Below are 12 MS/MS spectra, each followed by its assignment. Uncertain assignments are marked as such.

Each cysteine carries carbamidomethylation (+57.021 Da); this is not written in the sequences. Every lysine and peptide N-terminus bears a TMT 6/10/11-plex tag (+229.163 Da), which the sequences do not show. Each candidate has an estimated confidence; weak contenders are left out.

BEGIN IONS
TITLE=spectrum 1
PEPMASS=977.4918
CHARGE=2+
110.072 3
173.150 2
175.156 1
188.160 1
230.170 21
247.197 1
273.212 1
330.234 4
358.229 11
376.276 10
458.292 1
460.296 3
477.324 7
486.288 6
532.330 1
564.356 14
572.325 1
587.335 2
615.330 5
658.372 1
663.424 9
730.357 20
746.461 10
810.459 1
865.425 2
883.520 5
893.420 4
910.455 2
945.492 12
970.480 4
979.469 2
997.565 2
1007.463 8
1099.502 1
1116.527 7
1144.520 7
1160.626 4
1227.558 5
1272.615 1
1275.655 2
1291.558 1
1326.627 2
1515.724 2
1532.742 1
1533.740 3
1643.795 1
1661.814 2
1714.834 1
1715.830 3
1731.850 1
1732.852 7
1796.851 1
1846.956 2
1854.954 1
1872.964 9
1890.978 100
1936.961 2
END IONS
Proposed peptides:
1. QQEDYNHM[Oxidation]VSTK | confident, 99%
Mods: oxidation on M8
Chemical formula: C77[13C]8H134N20[15N]2O28S
Peak assignments: 110.072: immonium H, 230.170: intact tag, 330.234: a1, 358.229: b1, 376.276: y1, 458.292: a2, 460.296: y2-NH3, 477.324: y2, 486.288: b2, 564.356: y3, 587.335: a3, 615.330: b3, 663.424: y4, 730.357: b4, 746.461: y5-CH4SO, 810.459: y5, 865.425: a5, 883.520: y6-CH4SO, 893.420: b5, 945.492: p-CH4SO++, 979.469: a6, 997.565: y7-CH4SO, 1007.463: b6, 1116.527: a7, 1144.520: b7, 1160.626: y8-CH4SO, 1227.558: b8-CH4SO, 1275.655: y9-CH4SO, 1291.558: b8, 1326.627: b9-CH4SO

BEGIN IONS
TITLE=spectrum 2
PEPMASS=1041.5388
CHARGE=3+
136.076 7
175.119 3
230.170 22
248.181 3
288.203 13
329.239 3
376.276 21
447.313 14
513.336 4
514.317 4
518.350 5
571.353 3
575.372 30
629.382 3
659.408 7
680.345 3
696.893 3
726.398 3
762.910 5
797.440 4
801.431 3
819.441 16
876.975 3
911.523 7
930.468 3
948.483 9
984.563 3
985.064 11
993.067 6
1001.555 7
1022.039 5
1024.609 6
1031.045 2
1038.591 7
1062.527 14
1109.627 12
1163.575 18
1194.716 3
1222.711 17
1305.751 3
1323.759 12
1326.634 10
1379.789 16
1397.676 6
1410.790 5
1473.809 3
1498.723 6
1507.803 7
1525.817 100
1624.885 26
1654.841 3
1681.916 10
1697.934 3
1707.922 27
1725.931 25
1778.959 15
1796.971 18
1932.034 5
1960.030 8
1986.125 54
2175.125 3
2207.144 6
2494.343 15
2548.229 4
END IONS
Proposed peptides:
1. NARPEIQALTSDVTAYTNEEDGAAK | confident, 99%
Mods: only the fixed ones
Chemical formula: C127[13C]8H218N34[15N]2O48
Peak assignments: 136.076: immonium Y, 230.170: intact tag, 376.276: y1, 447.313: y2, 518.350: y3, 571.353: b3, 575.372: y4, 696.893: b11-H2O++, 797.440: b5, 801.431: y6-H2O, 819.441: y6, 930.468: y7-H2O, 948.483: y7, 1022.039: b17-H2O++, 1031.045: b17++, 1038.591: b7, 1062.527: y8, 1109.627: b8, 1163.575: y9, 1194.716: a9, 1222.711: b9, 1305.751: b10-H2O, 1323.759: b10, 1326.634: y10, 1397.676: y11, 1410.790: b11, 1498.723: y12, 1507.803: b12-H2O, 1525.817: b12, 1624.885: b13, 1697.934: a14, 1707.922: b14-H2O, 1725.931: b14, 1778.959: b15-H2O, 1796.971: b15, 1932.034: a16, 1960.030: b16, 2175.125: b18, 2548.229: b21

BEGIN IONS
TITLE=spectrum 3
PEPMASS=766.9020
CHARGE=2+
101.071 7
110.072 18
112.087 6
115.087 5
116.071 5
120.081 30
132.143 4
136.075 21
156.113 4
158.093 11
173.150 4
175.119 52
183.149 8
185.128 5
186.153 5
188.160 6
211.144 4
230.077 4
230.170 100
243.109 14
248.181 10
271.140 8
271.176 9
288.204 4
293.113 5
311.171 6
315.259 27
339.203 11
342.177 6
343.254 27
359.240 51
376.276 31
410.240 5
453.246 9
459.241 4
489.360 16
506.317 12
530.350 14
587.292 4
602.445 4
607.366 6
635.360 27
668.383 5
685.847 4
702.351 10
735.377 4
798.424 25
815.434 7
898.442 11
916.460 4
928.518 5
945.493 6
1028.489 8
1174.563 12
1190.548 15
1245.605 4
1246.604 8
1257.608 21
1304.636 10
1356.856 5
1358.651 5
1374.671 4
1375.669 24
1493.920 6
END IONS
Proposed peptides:
1. IYEYFNDALR | confident, 99%
Mods: only the fixed ones
Chemical formula: C69[13C]4H106N15[15N]O20
Peak assignments: 112.087: immonium R-NH3, 120.081: immonium F, 136.075: immonium Y, 158.093: y1-NH3, 175.119: y1, 185.128: int. AL, 230.077: int. ND, 230.170: intact tag, 271.176: y2-NH3, 288.204: y2, 293.113: int. YE, 315.259: a1, 343.254: b1, 359.240: y3, 506.317: b2, 607.366: a3, 635.360: b3, 735.377: y6, 798.424: b4, 898.442: y7, 945.493: b5, 1174.563: b7, 1190.548: y9, 1245.605: b8

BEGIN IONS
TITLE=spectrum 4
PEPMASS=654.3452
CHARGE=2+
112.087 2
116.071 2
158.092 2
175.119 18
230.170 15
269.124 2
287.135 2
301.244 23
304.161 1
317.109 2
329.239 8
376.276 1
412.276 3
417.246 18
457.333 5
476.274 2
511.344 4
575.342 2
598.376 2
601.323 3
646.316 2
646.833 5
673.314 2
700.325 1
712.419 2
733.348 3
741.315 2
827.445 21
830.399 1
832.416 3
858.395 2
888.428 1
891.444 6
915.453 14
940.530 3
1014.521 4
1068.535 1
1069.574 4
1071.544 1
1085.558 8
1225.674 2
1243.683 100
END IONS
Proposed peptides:
1. VM[Oxidation]VSNDIER | confident, 99%
Mods: oxidation on M2
Chemical formula: C51[13C]4H95N14[15N]O19S
Peak assignments: 112.087: immonium R-NH3, 158.092: y1-NH3, 175.119: y1, 230.170: intact tag, 287.135: y2-NH3, 301.244: a1, 304.161: y2, 317.109: int. SND, 329.239: b1, 412.276: b2-CH4SO, 417.246: y3, 476.274: b2, 511.344: b3-CH4SO, 575.342: b3, 598.376: b4-CH4SO, 646.316: y5, 712.419: b5-CH4SO, 733.348: y6, 827.445: b6-CH4SO, 832.416: y7, 891.444: b6, 915.453: y8-CH4SO, 940.530: b7-CH4SO, 1069.574: b8-CH4SO

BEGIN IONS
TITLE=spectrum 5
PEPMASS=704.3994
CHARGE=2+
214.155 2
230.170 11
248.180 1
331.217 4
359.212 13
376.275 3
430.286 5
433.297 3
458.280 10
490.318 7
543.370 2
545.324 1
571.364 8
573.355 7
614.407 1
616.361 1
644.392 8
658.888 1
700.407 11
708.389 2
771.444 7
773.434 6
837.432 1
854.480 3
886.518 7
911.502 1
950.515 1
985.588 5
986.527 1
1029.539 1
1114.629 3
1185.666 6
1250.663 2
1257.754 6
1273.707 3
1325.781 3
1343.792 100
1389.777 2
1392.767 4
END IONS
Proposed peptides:
1. EVLEAM[Oxidation]GGK | confident, 99%
Mods: oxidation on M6
Chemical formula: C55[13C]8H108N12[15N]2O19S
Protein match: Phosphoenolpyruvate-protein phosphotransferase (ptsI, P51183)
Location: 321-329
Peak assignments: 230.170: intact tag, 331.217: a1, 359.212: b1, 376.275: y1, 430.286: a2, 433.297: y2, 458.280: b2, 490.318: y3, 543.370: a3, 571.364: b3, 573.355: y4-CH4SO, 644.392: y5-CH4SO, 700.407: b4, 708.389: y5, 771.444: b5, 773.434: y6-CH4SO, 837.432: y6, 854.480: b6-CH4SO, 886.518: y7-CH4SO, 911.502: b7-CH4SO, 950.515: y7, 985.588: y8-CH4SO

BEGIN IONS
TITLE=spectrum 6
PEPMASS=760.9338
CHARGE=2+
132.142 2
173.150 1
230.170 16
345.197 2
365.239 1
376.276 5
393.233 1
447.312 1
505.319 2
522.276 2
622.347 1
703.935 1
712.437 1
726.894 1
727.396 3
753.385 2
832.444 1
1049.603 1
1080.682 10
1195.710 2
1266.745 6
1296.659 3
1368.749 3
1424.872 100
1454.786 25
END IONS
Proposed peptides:
1. VAGVNTSTDAK | tentative, 60%
Peak assignments: 230.170: intact tag, 376.276: y1, 447.312: y2

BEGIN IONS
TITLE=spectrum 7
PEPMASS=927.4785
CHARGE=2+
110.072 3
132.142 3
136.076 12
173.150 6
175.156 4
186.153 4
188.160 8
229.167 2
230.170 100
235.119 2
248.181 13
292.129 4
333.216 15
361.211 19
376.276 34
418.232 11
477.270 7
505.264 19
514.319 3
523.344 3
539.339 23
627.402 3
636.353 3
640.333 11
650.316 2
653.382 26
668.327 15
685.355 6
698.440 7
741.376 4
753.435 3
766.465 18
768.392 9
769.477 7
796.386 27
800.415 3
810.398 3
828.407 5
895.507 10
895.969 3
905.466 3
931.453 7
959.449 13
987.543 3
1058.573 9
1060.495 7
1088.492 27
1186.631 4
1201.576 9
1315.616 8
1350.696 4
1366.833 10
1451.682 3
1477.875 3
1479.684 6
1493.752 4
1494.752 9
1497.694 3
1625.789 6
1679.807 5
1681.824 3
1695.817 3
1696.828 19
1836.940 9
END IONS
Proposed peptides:
1. MGSYQYEINYK | confident, 99%
Mods: only the fixed ones
Chemical formula: C79[13C]8H130N16[15N]2O24S
Peak assignments: 136.076: immonium Y, 230.170: intact tag, 292.129: int. YQ, 333.216: a1, 361.211: b1, 376.276: y1, 418.232: b2, 477.270: a3, 505.264: b3, 539.339: y2, 636.353: y3-NH3, 640.333: a4, 650.316: b4-H2O, 653.382: y3, 668.327: b4, 766.465: y4, 768.392: a5, 796.386: b5, 895.507: y5, 931.453: a6, 959.449: b6, 1058.573: y6, 1060.495: a7, 1088.492: b7, 1186.631: y7, 1201.576: b8, 1315.616: b9, 1493.752: y10

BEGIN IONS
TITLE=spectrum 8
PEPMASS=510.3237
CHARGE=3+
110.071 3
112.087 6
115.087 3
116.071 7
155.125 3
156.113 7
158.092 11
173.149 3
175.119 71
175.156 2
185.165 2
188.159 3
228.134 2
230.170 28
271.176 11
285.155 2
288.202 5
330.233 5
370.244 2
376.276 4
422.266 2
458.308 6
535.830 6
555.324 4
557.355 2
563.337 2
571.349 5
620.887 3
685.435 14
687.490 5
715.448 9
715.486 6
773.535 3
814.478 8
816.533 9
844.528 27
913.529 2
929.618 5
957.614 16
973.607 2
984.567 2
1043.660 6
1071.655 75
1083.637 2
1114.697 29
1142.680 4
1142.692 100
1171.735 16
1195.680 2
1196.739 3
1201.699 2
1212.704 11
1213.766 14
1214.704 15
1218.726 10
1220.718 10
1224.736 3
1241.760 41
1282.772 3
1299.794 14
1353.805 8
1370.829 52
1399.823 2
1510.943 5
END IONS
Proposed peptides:
1. QKELNAVIR | confident, 99%
Mods: only the fixed ones
Chemical formula: C62[13C]8H123N17[15N]2O18
Peak assignments: 112.087: immonium R-NH3, 158.092: y1-NH3, 175.119: y1, 228.134: int. LN, 230.170: intact tag, 271.176: y2-NH3, 285.155: int. NAV, 288.202: y2, 330.233: a1, 370.244: y3-NH3, 458.308: y4, 555.324: y5-NH3, 563.337: b6-NH3++, 685.435: y6, 687.490: a2, 715.486: b2, 814.478: y7, 816.533: a3, 844.528: b3, 929.618: a4, 957.614: b4, 1043.660: a5, 1071.655: b5, 1114.697: a6, 1142.692: b6, 1171.735: y8, 1213.766: a7, 1224.736: b7-NH3, 1241.760: b7

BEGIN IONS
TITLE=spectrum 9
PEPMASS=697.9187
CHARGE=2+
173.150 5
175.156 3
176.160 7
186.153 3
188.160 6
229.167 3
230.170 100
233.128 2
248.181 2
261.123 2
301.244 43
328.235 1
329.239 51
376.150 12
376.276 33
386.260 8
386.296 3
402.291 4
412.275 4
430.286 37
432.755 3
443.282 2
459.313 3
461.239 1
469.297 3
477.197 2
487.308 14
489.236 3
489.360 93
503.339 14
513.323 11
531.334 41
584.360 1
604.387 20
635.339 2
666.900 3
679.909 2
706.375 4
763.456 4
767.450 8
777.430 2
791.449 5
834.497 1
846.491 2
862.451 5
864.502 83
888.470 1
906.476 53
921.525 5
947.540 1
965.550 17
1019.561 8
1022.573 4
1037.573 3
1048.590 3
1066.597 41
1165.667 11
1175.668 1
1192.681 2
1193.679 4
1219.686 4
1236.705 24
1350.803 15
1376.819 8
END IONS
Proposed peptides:
1. VTTPYDLK | confident, 99%
Mods: only the fixed ones
Chemical formula: C59[13C]8H109N11[15N]2O18
Peak assignments: 230.170: intact tag, 233.128: int. PY-CO, 261.123: int. PY, 301.244: a1, 329.239: b1, 376.150: int. PYD, 376.276: y1, 402.291: a2, 412.275: b2-H2O, 430.286: b2, 432.755: y5++, 477.197: int. TPYD, 489.236: int. PYDL, 489.360: y2, 503.339: a3, 513.323: b3-H2O, 531.334: b3, 604.387: y3, 763.456: a5, 767.450: y4, 791.449: b5, 846.491: y5-H2O, 864.502: y5, 888.470: b6-H2O, 906.476: b6, 947.540: y6-H2O, 965.550: y6, 1019.561: b7, 1048.590: y7-H2O, 1066.597: y7

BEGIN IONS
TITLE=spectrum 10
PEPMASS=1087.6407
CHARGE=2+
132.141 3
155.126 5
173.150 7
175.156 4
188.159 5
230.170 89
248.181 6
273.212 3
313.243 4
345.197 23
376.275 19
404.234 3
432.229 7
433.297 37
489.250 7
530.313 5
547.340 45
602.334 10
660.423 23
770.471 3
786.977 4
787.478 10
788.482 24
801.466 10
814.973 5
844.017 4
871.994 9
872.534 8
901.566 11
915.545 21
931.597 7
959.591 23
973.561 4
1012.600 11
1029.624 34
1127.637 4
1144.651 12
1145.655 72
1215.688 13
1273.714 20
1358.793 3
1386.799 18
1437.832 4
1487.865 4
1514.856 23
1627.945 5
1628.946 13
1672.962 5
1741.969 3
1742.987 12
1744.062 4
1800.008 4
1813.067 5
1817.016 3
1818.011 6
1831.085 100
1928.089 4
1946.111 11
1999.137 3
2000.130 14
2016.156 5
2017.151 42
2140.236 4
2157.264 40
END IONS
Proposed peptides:
1. DSGLKADQIQINGK | confident, 99%
Mods: only the fixed ones
Chemical formula: C86[13C]12H167N22[15N]3O29
Peak assignments: 230.170: intact tag, 345.197: b1, 376.275: y1, 404.234: a2, 432.229: b2, 433.297: y2, 489.250: b3, 530.313: y3-NH3, 547.340: y3, 602.334: b4, 660.423: y4, 786.977: y10++, 788.482: y5, 901.566: y6, 915.545: y13++, 931.597: a5, 959.591: b5, 1029.624: y7, 1127.637: b7-H2O, 1144.651: y8, 1145.655: b7, 1215.688: y9, 1273.714: b8, 1386.799: b9, 1514.856: b10, 1627.945: b11, 1741.969: b12, 1813.067: y13-NH3

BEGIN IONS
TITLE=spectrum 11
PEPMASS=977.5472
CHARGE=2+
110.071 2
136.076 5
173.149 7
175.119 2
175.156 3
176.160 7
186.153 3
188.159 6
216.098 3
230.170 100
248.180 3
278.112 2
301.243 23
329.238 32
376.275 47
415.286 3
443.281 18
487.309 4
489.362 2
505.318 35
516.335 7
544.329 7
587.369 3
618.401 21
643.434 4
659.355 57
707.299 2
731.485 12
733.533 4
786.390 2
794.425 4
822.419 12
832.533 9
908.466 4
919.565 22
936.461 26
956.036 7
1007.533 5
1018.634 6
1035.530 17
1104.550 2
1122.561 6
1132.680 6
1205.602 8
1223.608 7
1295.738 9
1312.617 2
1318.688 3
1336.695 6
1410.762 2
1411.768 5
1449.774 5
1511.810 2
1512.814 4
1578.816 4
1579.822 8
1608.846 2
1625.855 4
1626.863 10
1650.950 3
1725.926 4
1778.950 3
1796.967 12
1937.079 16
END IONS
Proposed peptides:
1. VNTDYNVSTLIEK | confident, 99%
Mods: only the fixed ones
Chemical formula: C81[13C]8H146N18[15N]2O28
Protein match: Type VII secretion system accessory factor EsaA (esaA, Q99WU3)
Location: 243-255
Peak assignments: 136.076: immonium Y, 216.098: int. NT, 230.170: intact tag, 278.112: int. YN, 301.243: a1, 329.238: b1, 376.275: y1, 415.286: a2, 443.281: b2, 487.309: y2-H2O, 505.318: y2, 516.335: a3, 544.329: b3, 618.401: y3, 659.355: b4, 731.485: y4, 794.425: a5, 822.419: b5, 832.533: y5, 908.466: a6, 919.565: y6, 936.461: b6, 1007.533: a7, 1018.634: y7, 1035.530: b7, 1104.550: b8-H2O, 1122.561: b8, 1132.680: y8, 1205.602: b9-H2O, 1223.608: b9, 1295.738: y9, 1318.688: b10-H2O, 1336.695: b10, 1410.762: y10, 1449.774: b11, 1511.810: y11, 1578.816: b12, 1625.855: y12

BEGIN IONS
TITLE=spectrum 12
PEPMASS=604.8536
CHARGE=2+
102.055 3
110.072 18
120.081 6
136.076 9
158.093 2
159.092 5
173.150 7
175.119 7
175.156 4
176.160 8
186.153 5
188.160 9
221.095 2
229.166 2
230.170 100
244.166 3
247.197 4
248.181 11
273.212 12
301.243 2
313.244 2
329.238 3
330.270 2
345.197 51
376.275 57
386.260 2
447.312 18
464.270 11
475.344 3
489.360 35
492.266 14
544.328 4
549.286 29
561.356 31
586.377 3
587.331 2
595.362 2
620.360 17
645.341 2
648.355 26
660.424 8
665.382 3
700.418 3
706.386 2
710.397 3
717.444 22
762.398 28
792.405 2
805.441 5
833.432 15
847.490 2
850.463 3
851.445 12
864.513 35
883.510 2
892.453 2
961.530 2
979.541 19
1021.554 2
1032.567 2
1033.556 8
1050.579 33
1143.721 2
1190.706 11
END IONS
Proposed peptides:
1. DFGVNAK | confident, 99%
Mods: only the fixed ones
Chemical formula: C49[13C]8H91N11[15N]2O15
Protein match: DNA translocase FtsK (ftsK, P64164)
Location: 355-361
Peak assignments: 120.081: immonium F, 230.170: intact tag, 345.197: b1, 376.275: y1, 447.312: y2, 464.270: a2, 492.266: b2, 544.328: y3-NH3, 549.286: b3, 561.356: y3, 620.360: a4, 648.355: b4, 660.424: y4, 700.418: y5-NH3, 717.444: y5, 762.398: b5, 805.441: a6, 833.432: b6, 847.490: y6-NH3, 864.513: y6

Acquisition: Origin (species): Staphylococcus aureus. The protein sample was treated with trypsin for digestion. The mass spectrometer used for acquisition was Q Exactive.